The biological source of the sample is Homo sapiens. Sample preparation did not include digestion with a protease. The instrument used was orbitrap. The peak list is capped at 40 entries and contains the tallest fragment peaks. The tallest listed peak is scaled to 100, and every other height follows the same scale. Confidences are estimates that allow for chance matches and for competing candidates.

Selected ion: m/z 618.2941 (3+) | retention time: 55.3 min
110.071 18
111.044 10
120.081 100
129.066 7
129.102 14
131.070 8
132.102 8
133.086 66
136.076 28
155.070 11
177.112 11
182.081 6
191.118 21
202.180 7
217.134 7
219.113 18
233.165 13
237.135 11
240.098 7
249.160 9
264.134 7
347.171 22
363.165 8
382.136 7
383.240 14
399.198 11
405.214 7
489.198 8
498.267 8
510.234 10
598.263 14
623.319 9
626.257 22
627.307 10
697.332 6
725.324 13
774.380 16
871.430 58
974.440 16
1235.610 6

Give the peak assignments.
{"383.240": "y3", "498.267": "y4", "627.307": "y5", "774.380": "y6", "871.430": "y7", "974.440": "y8", "219.113": "b2", "347.171": "b3", "510.234": "b4", "623.319": "b5", "129.102": "y1-H2O", "191.118": "a2", "237.135": "int. HV", "363.165": "int. AQY", "382.136": "int. EDH", "405.214": "int. QYL", "489.198": "int. PFED", "626.257": "int. PFEDH", "725.324": "int. PFEDHV", "110.071": "imm. H", "120.081": "imm. F", "136.076": "imm. Y"}

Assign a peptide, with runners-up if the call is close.
1. FAQYLQQCPFEDHVK (99%)

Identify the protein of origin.
Albumin (ALB, P02768), residues 51 to 65.

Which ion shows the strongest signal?
m/z 120.081 corresponds to imm. F, i.e. the immonium ion of phenylalanine.